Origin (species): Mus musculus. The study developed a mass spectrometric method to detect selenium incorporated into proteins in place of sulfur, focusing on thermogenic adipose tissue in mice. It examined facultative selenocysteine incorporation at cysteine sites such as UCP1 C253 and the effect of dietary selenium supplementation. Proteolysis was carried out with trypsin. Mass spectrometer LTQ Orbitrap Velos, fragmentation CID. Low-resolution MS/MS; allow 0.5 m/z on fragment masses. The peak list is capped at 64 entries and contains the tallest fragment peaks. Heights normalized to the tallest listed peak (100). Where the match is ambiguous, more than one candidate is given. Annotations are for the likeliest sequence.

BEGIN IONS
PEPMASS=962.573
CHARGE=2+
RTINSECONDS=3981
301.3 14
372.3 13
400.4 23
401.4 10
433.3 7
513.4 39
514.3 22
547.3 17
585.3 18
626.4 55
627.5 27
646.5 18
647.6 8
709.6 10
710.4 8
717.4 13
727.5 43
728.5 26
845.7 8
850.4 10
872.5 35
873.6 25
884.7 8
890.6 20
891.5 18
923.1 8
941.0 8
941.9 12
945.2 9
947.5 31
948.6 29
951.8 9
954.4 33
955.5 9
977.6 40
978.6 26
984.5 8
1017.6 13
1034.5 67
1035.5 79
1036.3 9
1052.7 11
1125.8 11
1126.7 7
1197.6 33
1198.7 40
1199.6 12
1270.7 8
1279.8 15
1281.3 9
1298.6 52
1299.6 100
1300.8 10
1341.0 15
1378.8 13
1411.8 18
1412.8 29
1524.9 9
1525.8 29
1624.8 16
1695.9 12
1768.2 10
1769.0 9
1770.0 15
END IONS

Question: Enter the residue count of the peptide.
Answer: 14 amino acid residues.

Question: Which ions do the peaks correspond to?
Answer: b1 (301.3), a2 (372.3), b2 (400.4), y2 (433.3), b3 (513.4), y3 (547.3), b4 (626.4), b4 13C (627.5), y4 (646.5), y4 13C (647.6), b5-H2O (709.6), y5 (717.4), b5 (727.5), b5 13C (728.5), b6-H2O (872.5), b6-H2O 13C (873.6), b6 (890.6), b7 (947.5), parent-NH3^2+ (954.4), y7 (977.6), y7 13C (978.6), y8-NH3 (1017.6), y8 (1034.5), y9 (1197.6), y10 (1298.6), y11 (1411.8), y12 (1524.9)

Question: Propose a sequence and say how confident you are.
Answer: [TMT6plex]-AVLITYGPYAVNGK[TMT6plex]
Reliability: 0.99

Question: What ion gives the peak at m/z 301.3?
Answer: m/z 301.3: b1, the first residue (A), charge 1+.